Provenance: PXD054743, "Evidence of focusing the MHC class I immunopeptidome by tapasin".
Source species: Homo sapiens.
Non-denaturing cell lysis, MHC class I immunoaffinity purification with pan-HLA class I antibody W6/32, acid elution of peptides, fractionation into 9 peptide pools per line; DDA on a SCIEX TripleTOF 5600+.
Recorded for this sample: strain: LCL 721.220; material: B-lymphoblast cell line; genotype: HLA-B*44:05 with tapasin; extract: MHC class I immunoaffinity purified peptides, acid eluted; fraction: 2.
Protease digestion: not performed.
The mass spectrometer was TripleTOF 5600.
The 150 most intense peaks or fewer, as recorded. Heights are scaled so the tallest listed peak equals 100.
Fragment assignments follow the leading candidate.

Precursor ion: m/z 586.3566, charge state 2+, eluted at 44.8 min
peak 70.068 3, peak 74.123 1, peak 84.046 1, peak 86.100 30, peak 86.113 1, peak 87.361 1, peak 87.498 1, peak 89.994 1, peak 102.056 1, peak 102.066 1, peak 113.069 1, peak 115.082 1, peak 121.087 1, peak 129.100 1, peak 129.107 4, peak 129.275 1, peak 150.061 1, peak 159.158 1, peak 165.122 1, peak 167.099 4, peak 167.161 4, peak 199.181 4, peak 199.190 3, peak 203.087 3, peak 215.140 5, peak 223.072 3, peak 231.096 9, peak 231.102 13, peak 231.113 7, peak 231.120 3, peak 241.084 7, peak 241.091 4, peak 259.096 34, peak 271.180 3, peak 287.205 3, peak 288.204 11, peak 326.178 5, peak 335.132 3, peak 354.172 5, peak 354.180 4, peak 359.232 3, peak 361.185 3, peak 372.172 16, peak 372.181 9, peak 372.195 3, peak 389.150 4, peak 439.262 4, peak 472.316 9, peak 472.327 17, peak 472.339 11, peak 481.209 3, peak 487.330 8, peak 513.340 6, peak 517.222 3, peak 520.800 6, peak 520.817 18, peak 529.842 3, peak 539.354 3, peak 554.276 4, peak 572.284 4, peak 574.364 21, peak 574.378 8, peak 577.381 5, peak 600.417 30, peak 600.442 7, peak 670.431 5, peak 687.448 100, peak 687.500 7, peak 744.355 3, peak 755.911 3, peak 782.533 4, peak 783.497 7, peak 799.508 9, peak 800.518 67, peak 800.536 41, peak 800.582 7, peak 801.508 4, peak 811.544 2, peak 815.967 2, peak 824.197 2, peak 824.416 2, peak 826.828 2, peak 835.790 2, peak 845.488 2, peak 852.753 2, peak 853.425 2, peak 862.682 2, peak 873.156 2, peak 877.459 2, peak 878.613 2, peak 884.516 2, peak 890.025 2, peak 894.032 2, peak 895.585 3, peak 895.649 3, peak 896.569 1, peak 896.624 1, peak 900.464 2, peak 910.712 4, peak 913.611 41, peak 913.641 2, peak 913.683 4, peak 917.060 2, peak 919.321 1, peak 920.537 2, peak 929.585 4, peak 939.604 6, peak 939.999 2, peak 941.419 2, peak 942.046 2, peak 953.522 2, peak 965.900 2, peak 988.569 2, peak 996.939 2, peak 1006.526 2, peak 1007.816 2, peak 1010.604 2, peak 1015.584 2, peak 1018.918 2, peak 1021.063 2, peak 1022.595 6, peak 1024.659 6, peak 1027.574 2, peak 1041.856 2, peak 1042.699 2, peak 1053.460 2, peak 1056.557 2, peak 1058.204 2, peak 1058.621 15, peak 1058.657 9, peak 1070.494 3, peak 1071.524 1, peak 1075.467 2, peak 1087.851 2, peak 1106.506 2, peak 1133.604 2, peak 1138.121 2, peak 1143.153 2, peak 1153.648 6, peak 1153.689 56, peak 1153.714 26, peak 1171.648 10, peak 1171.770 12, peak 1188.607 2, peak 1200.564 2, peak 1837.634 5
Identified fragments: imm E-H2O (84.046) | a1 (102.056) | a2 (231.096) | b2-H2O (241.084) | b2 (259.096) | y2-NH3 (271.180) | y2 (288.204) | b3-H2O (354.172) | b3 (372.181) | y4 (472.327) | b9 2+ (520.817) | b5-H2O (554.276) | b5 (572.284) | y5 (600.417) | y6-NH3 (670.431) | y6 (687.448) | y7-H2O (782.533) | y7-NH3 (783.497) | y7 (800.536) | b8 (884.516) | y8 (913.611) | b9-H2O (1022.595) | y9-H2O (1024.659)
Possible peptides:
  EEILSKAIRL - 0.99
Formula: C52H94N14O16
Monoisotopic mass: 1170.6972 Da
Error: +1.2 ppm
Organism: Homo sapiens
Precursor neutral mass: 1170.699 Da